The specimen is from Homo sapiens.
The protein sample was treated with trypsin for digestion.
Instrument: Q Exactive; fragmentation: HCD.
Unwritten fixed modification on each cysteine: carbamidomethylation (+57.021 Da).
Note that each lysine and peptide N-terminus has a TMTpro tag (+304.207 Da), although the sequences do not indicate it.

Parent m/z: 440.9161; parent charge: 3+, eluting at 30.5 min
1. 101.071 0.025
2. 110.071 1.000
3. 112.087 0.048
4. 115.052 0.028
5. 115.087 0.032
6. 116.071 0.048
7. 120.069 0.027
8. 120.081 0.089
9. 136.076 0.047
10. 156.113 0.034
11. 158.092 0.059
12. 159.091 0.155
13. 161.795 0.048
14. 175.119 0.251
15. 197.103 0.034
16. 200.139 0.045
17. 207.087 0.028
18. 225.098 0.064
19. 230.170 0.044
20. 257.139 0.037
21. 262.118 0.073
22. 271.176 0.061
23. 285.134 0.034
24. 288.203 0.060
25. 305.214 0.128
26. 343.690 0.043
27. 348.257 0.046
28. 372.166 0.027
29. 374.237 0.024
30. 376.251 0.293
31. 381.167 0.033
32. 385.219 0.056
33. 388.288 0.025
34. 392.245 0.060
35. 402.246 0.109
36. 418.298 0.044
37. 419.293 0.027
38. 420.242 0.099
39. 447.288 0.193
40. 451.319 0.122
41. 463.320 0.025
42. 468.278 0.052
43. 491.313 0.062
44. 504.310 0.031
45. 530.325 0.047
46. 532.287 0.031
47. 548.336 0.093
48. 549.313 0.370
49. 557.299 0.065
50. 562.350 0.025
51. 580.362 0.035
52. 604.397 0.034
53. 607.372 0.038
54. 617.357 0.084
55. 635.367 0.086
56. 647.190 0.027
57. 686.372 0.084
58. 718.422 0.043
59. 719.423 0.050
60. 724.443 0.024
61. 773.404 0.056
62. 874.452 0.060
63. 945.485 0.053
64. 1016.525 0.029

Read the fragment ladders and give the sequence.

For the precursor at m/z 440.9161 in charge state 3+, the neutral mass is 1319.726 Da.

y ladder (C-terminus first), start = water + proton (19.018):
y1 175.119: +156.101 = R
y2 288.203: +113.084 = L/I
y3 402.246: +114.043 = N
y4 549.313: +147.067 = F
y5 686.372: +137.059 = H
y6 773.404: +87.032 = S
y7 874.452: +101.048 = T
y8 945.485: +71.033 = A
How far from the last y ion to MH+? 375.25 = A with the terminal +304.21

b series, read from the N-terminus, beginning at a proton (1.007):
b1 376.251: +375.244 = A with the terminal +304.21
b2 447.288: +71.037 = A
b3 548.336: +101.048 = T
b4 635.367: +87.031 = S

Matched to AATSHFNIR, 1319.727 Da calc. The steps do not tell L from I, so the letters chosen there are not shown by the ladders.

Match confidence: confident, 99%
Labelled peaks: imm H = 110.071, imm R-NH3 = 112.087, imm F = 120.081, y(1)-NH3 = 158.092, y(1) = 175.119, SH-CO internal = 197.103, SH-H2O internal = 207.087, SH internal = 225.098, HF-CO internal = 257.139, FN internal = 262.118, y(2)-NH3 = 271.176, HF internal = 285.134, y(2) = 288.203, tag ion = 305.214, y(5)++ = 343.690, a(1) = 348.257, SHF internal = 372.166, b(1) = 376.251, y(3)-NH3 = 385.219, y(3) = 402.246, a(2) = 419.293, b(2) = 447.288, b(3)-H2O = 530.325, y(4)-NH3 = 532.287, b(3) = 548.336, y(4) = 549.313, a(4) = 607.372, b(4)-H2O = 617.357, b(4) = 635.367, y(5) = 686.372, y(6) = 773.404, y(7) = 874.452, y(8) = 945.485